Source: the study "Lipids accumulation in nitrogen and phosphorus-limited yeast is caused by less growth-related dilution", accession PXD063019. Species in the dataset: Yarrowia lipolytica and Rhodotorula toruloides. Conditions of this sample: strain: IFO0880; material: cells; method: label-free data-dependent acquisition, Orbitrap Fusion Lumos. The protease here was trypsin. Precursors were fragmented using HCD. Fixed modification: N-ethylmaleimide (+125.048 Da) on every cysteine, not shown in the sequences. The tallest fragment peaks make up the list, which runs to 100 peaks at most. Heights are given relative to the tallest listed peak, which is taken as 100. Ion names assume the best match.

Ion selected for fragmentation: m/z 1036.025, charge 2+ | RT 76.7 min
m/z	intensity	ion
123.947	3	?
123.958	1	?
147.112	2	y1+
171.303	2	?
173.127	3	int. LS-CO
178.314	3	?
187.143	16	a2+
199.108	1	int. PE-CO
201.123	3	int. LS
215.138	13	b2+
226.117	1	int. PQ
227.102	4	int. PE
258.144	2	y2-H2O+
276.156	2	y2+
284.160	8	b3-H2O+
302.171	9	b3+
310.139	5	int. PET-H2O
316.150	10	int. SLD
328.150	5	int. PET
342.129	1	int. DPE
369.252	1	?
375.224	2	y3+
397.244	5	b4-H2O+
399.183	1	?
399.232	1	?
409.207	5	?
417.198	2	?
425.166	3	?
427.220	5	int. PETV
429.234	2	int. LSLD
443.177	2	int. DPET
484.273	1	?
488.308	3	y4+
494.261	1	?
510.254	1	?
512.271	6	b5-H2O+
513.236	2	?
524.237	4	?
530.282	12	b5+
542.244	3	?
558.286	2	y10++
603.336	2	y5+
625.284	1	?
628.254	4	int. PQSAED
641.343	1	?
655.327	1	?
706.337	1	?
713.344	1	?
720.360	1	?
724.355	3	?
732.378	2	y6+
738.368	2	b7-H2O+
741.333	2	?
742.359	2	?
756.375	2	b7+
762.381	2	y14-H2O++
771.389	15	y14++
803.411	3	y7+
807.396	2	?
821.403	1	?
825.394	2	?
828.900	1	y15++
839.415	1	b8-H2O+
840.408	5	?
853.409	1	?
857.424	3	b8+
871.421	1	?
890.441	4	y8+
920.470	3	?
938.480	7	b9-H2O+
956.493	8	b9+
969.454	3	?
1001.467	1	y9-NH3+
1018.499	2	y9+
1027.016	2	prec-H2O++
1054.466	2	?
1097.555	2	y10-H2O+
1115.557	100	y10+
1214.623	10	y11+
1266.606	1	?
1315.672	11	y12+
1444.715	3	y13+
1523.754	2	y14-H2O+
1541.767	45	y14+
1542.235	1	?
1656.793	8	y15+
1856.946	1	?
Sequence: TLSLDPETVPQSAEDLVEK (99%)
Share of listed intensity explained: 83%
Bonds covered: 17 of 18
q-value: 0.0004
Precursor neutral mass: 2070.035 Da